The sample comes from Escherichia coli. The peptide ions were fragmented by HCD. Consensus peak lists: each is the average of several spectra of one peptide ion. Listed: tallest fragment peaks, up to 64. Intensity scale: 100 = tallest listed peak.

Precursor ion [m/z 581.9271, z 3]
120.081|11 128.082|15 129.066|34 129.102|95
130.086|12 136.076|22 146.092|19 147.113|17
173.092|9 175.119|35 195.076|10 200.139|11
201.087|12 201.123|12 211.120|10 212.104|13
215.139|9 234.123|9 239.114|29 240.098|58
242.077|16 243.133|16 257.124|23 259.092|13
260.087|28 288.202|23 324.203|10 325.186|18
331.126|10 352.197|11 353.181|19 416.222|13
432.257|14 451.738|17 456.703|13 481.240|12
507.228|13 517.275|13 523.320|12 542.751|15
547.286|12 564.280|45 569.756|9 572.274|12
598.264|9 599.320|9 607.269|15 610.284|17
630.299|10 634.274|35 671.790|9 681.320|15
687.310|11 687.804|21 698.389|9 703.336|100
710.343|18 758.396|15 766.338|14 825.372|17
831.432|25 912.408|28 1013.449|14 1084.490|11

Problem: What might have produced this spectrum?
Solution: QQIE(+31.99)EATSDYDREK (99%)

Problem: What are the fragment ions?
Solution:
ion	m/z
y1-H2O	129.102
b2-NH3	240.098
b2-H2O	239.114
y7	912.408
b2	257.124
imm(Y)	136.076
b3-NH3	353.181
y5	710.343
y6	825.372
y1	147.113
y9++	542.751
y10++	607.269
y3	432.257
y8	1013.449
y7++	456.703
y8++	507.228
y4	547.286
y1-NH3	130.086
b3-H2O	352.197
y9	1084.490
y10-H2O++	598.264

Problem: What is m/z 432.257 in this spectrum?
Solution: The signal at m/z 432.257 corresponds to y3, namely the last 3 residues (REK), charge 1+.

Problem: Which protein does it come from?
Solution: Chaperonin GroEL (groEL, P0A6F5), residues 351 to 364.